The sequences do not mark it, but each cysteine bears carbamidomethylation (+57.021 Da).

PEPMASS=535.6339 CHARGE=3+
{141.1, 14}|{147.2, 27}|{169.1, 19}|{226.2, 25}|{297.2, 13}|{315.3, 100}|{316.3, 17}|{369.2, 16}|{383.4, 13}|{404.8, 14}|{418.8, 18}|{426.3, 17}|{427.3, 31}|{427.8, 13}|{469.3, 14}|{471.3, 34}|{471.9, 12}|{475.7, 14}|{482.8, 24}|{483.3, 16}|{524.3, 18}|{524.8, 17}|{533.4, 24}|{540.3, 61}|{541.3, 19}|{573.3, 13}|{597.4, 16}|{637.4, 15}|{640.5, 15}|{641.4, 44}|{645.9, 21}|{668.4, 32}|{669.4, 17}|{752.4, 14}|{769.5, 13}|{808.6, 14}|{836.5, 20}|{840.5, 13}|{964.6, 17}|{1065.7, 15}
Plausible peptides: {"AGSKRPAPAQTPQPAK": "99%"}
Modified residues: none
Molecular formula: C69H117N23O21
Share of listed intensity explained: 66%
Backbone bonds with an ion: 8 of 15
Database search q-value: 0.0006
Protein: Nucleoplasmin-like domain-containing protein (CHLRE_12g551050v5, A0A2K3D658)
Location: 238-253
Taxon: Chlamydomonas reinhardtii
Measured neutral mass: 1603.880 Da
Order not fixed by the main ion series: A1-P6, P12-Q13, P14-A15
Fragment assignments: 147.2 [y1], 297.2 [y3-H2O], 315.3 [y3], 383.4 [b8^2], 418.8 [b9^2], 426.3 [y4-NH3], 469.3 [y9^2], 482.8 [b10^2], 524.3 [b11-H2O^2], 533.4 [b11^2], 540.3 [y5], 541.3 [y5 M+1], 597.4 [b6], 641.4 [y6], 645.9 [b13^2], 668.4 [b7], 669.4 [b7 M+1], 752.4 [y7-NH3], 769.5 [y7], 836.5 [b9], 840.5 [y8], 964.6 [b10], 1065.7 [b11]

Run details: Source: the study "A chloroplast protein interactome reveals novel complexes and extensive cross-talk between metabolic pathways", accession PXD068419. The sample under study is from Chlamydomonas reinhardtii. Cryo-ground cells, digitonin solubilization, anti-FLAG magnetic bead pull-down with 3xFLAG peptide elution, short SDS-PAGE, in-gel trypsin digestion; nanoLC C18 30-min gradient, Orbitrap Fusion Lumos DDA positive mode, HCD ion-trap MS2. Sample details: material: cells; genotype: expressing Venus-3xFLAG-tagged chloroplast protein; treatment: anti-FLAG affinity purification; medium: TP medium, air bubbling, 150 umol photons m-2 s-1 light; extract: FLAG pull-down eluate, in-gel tryptic digest. The sample was digested using trypsin. What were the spectra measured on? Orbitrap Fusion Lumos. Low-resolution MS/MS; allow 0.5 m/z on fragment masses.